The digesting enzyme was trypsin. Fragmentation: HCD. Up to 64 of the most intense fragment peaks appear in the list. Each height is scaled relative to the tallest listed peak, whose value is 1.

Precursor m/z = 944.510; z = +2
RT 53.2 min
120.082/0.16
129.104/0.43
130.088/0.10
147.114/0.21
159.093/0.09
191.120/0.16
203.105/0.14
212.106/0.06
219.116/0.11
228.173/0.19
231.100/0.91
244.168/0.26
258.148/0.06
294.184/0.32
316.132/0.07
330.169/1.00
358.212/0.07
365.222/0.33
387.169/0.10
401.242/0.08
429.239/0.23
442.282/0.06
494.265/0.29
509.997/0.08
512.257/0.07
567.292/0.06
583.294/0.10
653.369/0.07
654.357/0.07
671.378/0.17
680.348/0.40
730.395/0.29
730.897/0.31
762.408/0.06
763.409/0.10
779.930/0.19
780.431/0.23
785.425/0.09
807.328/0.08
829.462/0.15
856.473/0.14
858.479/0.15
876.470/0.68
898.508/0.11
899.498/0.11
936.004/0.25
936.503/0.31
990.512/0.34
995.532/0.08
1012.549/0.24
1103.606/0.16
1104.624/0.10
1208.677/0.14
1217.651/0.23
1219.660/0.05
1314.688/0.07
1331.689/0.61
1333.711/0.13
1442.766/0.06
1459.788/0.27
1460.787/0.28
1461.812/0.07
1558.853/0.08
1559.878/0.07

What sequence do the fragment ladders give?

The precursor at m/z 944.510 with charge 2+ has a neutral mass of 1887.005 Da.

y ions, from the C-terminus, starting at water plus a proton (19.018):
y1 147.114: +128.096 = K
y2 294.184: +147.070 = F
y3 365.222: +71.038 = A
y4 494.265: +129.043 = E
y5 680.348: +186.083 = W
y7 876.470: +196.122 = tentatively P + V, order unknown
y8 990.512: +114.042 = N
y9 1103.606: +113.094 = L/I
y10 1217.651: +114.045 = N
y11 1331.689: +114.038 = N
y12 1459.788: +128.099 = K
y13 1558.853: +99.065 = V
Spacing between the final y ion and MH+: 329.16 = unidentified residues

Here is the b series, read from the N-terminus and starting from a proton (1.007):
b2 231.100: +230.093 = tentatively E + T, or M + V, order unknown
b3 330.169: +99.069 = V
b4 429.239: +99.070 = V
b6 671.378: +242.139 = tentatively E + L/I, or K + N, order unknown
b7 785.425: +114.047 = N
b8 898.508: +113.083 = L/I
b9 1012.549: +114.041 = N
b11 1208.677: +196.128 = tentatively P + V, order unknown

What the steps support is (230.093 Da)VVKNNLN(196.128 Da)WEAFK; they leave the rest open. L = Leu or Ile.

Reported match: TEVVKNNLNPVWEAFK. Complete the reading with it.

- TE: calculated 230.090, observed 230.093
- PV: calculated 196.121, observed 196.128
Peptide mass: 1886.989 Da (calculated).

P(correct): 0.99
Fragment matches: {"b3": 330.17, "b2": 231.10, "y7": 876.47, "y11": 1331.69, "y1-H2O": 129.10, "y5": 680.35, "y8": 990.51, "y3": 365.22, "y2": 294.18, "p-NH3++ iso1": 936.50, "y12++ iso1": 730.90, "y12++": 730.40, "y4": 494.27, "y12 iso1": 1460.79, "y12": 1459.79, "p-NH3++": 936.00, "b9": 1012.55, "b4": 429.24, "y10": 1217.65, "y13++ iso1": 780.43, "y1": 147.11, "y13++": 779.93, "int(VK)": 228.17, "b6": 671.38, "imm F": 120.08, "y9": 1103.61, "int(AF-CO)": 191.12, "y14++": 829.46, "b11": 1208.68, "a2": 203.11, "b8": 898.51, "int(AF)": 219.12, "int(PVWEA)": 583.29, "int(WEA)": 387.17, "y1-NH3": 130.09, "imm W": 159.09, "b7": 785.43, "a4": 401.24, "b9-NH3": 995.53, "y13": 1558.85, "int(PVWE)": 512.26, "b6-NH3": 654.36, "int(WE)": 316.13, "b6-H2O": 653.37, "int(NP)": 212.11, "y12-NH3": 1442.77, "b13++": 762.41}